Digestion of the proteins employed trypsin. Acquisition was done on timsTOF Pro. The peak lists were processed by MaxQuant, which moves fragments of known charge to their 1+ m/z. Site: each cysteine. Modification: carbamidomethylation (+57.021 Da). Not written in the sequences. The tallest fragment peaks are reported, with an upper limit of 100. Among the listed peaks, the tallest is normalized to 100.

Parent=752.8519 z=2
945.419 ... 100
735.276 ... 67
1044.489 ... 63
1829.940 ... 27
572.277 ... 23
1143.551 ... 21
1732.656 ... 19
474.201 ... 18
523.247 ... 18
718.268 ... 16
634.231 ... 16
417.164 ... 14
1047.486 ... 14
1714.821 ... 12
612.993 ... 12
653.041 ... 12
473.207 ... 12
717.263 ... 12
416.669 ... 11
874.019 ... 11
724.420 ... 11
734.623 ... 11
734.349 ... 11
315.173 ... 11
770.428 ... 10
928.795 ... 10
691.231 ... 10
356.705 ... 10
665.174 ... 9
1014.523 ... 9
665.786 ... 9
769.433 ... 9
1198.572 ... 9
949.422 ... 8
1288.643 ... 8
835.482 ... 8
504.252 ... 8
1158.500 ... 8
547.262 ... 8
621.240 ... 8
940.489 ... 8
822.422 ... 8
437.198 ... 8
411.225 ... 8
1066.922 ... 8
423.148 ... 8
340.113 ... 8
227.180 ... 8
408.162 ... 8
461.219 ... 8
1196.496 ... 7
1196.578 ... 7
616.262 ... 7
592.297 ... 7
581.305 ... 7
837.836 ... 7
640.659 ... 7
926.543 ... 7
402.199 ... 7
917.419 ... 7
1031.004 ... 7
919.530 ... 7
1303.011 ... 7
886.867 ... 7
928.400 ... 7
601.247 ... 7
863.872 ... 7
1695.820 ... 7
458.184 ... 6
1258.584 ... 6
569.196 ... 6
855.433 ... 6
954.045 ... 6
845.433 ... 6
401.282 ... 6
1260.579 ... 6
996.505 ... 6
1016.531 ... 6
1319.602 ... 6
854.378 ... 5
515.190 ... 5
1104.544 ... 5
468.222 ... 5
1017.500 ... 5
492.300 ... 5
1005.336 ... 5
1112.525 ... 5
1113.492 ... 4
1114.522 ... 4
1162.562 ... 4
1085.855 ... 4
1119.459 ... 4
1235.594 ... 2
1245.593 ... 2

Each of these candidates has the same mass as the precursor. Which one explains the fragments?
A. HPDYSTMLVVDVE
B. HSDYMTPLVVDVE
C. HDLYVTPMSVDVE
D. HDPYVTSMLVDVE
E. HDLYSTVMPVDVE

B (HSDYMTPLVVDVE). Matched fragment ions of the b and y series: 8 for A, 11 for B, 5 for C, 5 for D and 6 for E.

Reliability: almost certain
Assigned peaks: {"b7^2+": 416.669, "y4": 461.219, "b8^2+": 473.207, "b10^2+": 572.277, "b5": 634.231, "b6-18": 717.263, "b6": 735.276, "y7": 770.428, "a8": 917.419, "b8": 945.419, "b9": 1044.489, "b10": 1143.551, "b11": 1258.584}